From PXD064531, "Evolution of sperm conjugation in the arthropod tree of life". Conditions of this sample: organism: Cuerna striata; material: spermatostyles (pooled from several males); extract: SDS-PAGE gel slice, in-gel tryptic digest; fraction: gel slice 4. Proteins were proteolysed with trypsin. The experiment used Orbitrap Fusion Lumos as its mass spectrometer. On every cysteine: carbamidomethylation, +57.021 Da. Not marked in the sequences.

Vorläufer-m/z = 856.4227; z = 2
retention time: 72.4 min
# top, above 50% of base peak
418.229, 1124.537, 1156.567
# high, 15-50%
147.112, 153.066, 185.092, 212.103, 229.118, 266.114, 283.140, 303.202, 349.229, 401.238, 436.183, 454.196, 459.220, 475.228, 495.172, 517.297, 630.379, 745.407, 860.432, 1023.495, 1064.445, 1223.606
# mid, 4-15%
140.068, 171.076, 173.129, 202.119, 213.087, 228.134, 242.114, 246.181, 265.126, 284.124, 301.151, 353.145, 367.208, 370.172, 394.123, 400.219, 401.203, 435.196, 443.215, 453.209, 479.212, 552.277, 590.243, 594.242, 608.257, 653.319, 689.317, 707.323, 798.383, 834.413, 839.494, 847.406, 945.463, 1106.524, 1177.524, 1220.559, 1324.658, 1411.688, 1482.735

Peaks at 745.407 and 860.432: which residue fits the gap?
A gap of 115.025 fits aspartate (D), residue mass 115.027.

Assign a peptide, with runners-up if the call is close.
QTASTVTYDDLVN[+0.9840]GVK
Estimated probability: 0.99

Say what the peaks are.
- 147.112: y1
- 202.119: a2
- 212.103: b2-H2O
- 213.087: b2-NH3
- 229.118: DL internal
- 246.181: y2
- 283.140: b3-H2O
- 284.124: b3-NH3
- 301.151: b3
- 303.202: y3
- 370.172: b4-H2O
- 394.123: YDD internal
- 400.219: y4-H2O
- 401.203: y4-NH3
- 418.229: y4
- 443.215: DDLV internal
- 479.212: VTYD internal
- 495.172: TYDD internal
- 517.297: y5
- 630.379: y6
- 745.407: y7
- 847.406: parent-H2O++
- 860.432: y8
- 1023.495: y9
- 1064.445: b10-H2O
- 1106.524: y10-H2O
- 1124.537: y10
- 1177.524: b11-H2O
- 1223.606: y11
- 1324.658: y12
- 1411.688: y13
- 1482.735: y14

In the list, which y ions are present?
y1, y2, y3, y4, y5, y6, y7, y8, y9, y10, y11, y12, y13 and y14.

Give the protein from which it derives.
Uncharacterized protein (g.6044, A0A1B6GKF2, Cuerna arida), residues 75 to 90.